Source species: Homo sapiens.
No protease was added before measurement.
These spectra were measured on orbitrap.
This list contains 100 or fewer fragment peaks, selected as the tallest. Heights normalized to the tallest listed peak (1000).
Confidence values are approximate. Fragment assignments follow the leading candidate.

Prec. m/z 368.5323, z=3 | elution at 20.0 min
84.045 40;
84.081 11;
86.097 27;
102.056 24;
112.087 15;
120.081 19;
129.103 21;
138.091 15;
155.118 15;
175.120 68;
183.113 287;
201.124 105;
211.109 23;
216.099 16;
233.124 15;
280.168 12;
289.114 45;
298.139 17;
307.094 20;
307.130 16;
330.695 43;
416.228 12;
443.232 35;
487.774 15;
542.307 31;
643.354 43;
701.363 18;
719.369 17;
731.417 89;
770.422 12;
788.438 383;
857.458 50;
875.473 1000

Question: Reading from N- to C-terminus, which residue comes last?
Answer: Arginine, written R.

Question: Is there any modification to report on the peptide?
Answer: Negative.

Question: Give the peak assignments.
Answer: y(1) +R at 175.120; y(4)++ +VRE at 280.168; y(5)++ +T at 330.695; y(6) +A at 731.417; y(7) +G at 788.438; y(8) +S at 875.473; y(9)++ +V at 487.774; y(3)-NH3 at 443.232; y(4)-NH3 at 542.307; y(5)-NH3 at 643.354; y(7)-H2O at 770.422; y(8)-H2O at 857.458; b(2)-H2O at 211.109; b(3)-H2O at 298.139; a(1) at 102.056; a(2) at 201.124; int(SGA) at 216.099; Imm-E-H2O at 84.045; Imm-R-NH3 at 112.087

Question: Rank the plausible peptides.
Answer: EVSGATVRER
Confidence: 99%

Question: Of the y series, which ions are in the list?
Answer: y1, y4, y5, y6, y7, y8 and y9.

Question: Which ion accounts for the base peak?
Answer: The signal at m/z 875.473 is annotated y(8): the last 8 residues (SGATVRER), charge 1+.

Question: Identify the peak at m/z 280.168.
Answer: At m/z 280.168 the ion is y(4)++, which denotes the last 4 residues (VRER), charge 2+.